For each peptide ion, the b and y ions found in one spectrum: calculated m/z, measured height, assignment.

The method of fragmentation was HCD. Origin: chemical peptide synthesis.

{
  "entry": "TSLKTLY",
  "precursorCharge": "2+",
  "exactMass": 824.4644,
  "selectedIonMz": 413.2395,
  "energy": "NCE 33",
  "ions": {"182.081": [100, "y1"], "189.087": [42, "b2"], "295.165": [9, "y2"], "302.171": [3, "b3"], "319.200": [2, "y5++"], "396.213": [7, "y3"], "430.266": [39, "b4"], "524.308": [45, "y4"], "531.314": [22, "b5"], "637.392": [23, "y5"], "644.398": [7, "b6"], "724.424": [12, "y6"]}
}

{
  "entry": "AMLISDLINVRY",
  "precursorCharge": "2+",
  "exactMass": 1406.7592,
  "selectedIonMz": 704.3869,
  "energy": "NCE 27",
  "ions": {"182.081": [1, "y1"], "203.085": [63, "b2"], "316.169": [100, "b3"], "338.182": [18, "y2"], "429.253": [19, "b4"], "437.251": [7, "y3"], "516.285": [5, "b5"], "546.806": [4, "y9++"], "551.294": [29, "y4"], "603.348": [8, "y10++"], "613.850": [1, "b11++"], "631.312": [8, "b6"], "664.378": [23, "y5"], "744.396": [7, "b7"], "777.462": [13, "y6"], "857.480": [2, "b8"], "892.489": [19, "y7"], "979.521": [86, "y8"], "1070.591": [2, "b10"], "1092.605": [32, "y9"], "1205.689": [12, "y10"]}
}

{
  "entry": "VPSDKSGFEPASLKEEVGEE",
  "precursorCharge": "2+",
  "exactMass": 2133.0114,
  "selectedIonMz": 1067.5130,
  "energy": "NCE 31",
  "ions": {"148.060": [11, "y1"], "197.128": [34, "b2"], "277.103": [5, "y2"], "284.160": [11, "b3"], "334.124": [16, "y3"], "399.187": [34, "b4"], "433.193": [16, "y4"], "527.282": [45, "b5"], "562.235": [8, "y5"], "601.788": [8, "b12++"], "614.314": [26, "b6"], "671.336": [13, "b7"], "691.278": [5, "y6"], "722.378": [8, "b14++"], "786.899": [26, "b15++"], "818.404": [34, "b8"], "819.373": [53, "y7"], "851.420": [74, "b16++"], "868.423": [13, "y16++"], "900.954": [58, "b17++"], "925.936": [8, "y17++"], "929.465": [21, "b18++"], "932.457": [16, "y8"], "947.447": [100, "b9"], "969.452": [11, "y18++"], "993.986": [32, "b19++"], "1017.979": [58, "y19++"], "1019.489": [21, "y9"], "1115.537": [16, "b11"], "1187.579": [84, "y11"], "1202.569": [13, "b12"], "1315.653": [26, "b13"], "1316.622": [32, "y12"], "1443.748": [11, "b14"], "1520.712": [11, "y14"], "1572.790": [5, "b15"], "1607.744": [13, "y15"]}
}

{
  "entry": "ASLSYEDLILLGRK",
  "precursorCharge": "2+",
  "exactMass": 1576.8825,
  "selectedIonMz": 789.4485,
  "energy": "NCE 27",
  "ions": {"147.113": [9, "y1"], "159.076": [14, "b2"], "272.160": [12, "b3"], "303.214": [6, "y2"], "359.193": [32, "b4"], "360.235": [79, "y3"], "464.303": [2, "y8++"], "473.319": [56, "y4"], "522.256": [7, "b5"], "528.824": [5, "y9++"], "586.404": [100, "y5"], "610.356": [31, "y10++"], "651.298": [6, "b6"], "653.872": [83, "y11++"], "699.488": [59, "y6"], "710.414": [76, "y12++"], "716.396": [3, "b13++"], "753.930": [49, "y13++"], "766.325": [23, "b7"], "812.572": [62, "y7"], "879.409": [17, "b8"], "927.599": [72, "y8"], "992.494": [13, "b9"], "1056.641": [90, "y9"], "1105.578": [10, "b10"], "1218.662": [3, "b11"], "1219.704": [66, "y10"], "1306.737": [70, "y11"], "1419.821": [6, "y12"], "1431.784": [7, "b13"]}
}

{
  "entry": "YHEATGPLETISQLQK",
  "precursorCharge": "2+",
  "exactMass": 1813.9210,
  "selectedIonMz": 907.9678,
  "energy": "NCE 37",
  "ions": {"147.113": [10, "y1"], "275.171": [7, "y2"], "301.130": [100, "b2"], "388.255": [10, "y3"], "430.172": [50, "b3"], "499.733": [1, "b9++"], "501.209": [8, "b4"], "516.314": [5, "y4"], "602.257": [3, "b5"], "603.346": [20, "y5"], "650.314": [2, "b12++"], "659.278": [6, "b6"], "716.430": [5, "y6"], "817.478": [6, "y7"], "826.436": [2, "y15++"], "869.415": [5, "b8"], "946.520": [5, "y8"], "998.458": [5, "b9"], "1099.505": [5, "b10"], "1156.657": [7, "y10"], "1212.589": [2, "b11"], "1213.679": [6, "y11"], "1314.726": [2, "y12"], "1385.763": [5, "y13"], "1514.806": [2, "y14"]}
}

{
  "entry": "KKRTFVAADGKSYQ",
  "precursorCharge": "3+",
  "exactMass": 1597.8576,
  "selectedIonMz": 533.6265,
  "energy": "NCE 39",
  "ions": {"129.102": [100, "b2++"], "147.076": [66, "y1"], "257.677": [1, "b4++"], "310.140": [21, "y2"], "331.211": [17, "b5++"], "380.745": [25, "b6++"], "397.172": [4, "y3"], "413.298": [5, "b3"], "416.264": [19, "b7++"], "451.782": [7, "b8++"], "509.296": [8, "b9++"], "514.346": [4, "b4"], "525.267": [8, "y4"], "537.806": [6, "b10++"], "582.288": [24, "y5"], "601.854": [4, "b11++"], "645.370": [9, "b12++"], "661.414": [19, "b5"], "697.315": [23, "y6"], "726.902": [1, "b13++"], "735.889": [3, "y13++"], "760.483": [13, "b6"], "768.352": [17, "y7"], "831.520": [9, "b7"], "839.389": [11, "y8"], "902.557": [3, "b8"], "1017.584": [6, "b9"], "1074.605": [8, "b10"]}
}

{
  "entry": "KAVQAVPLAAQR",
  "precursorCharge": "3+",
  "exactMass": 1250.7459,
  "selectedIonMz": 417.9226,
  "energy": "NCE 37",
  "ions": {"175.119": [27, "y1"], "200.139": [8, "b2"], "214.137": [6, "b4++"], "299.208": [10, "b3"], "303.178": [6, "y2"], "328.198": [9, "y6++"], "374.215": [14, "y3"], "427.266": [12, "b4"], "445.252": [66, "y4"], "498.303": [45, "b5"], "558.336": [42, "y5"], "597.372": [17, "b6"], "655.389": [100, "y6"]}
}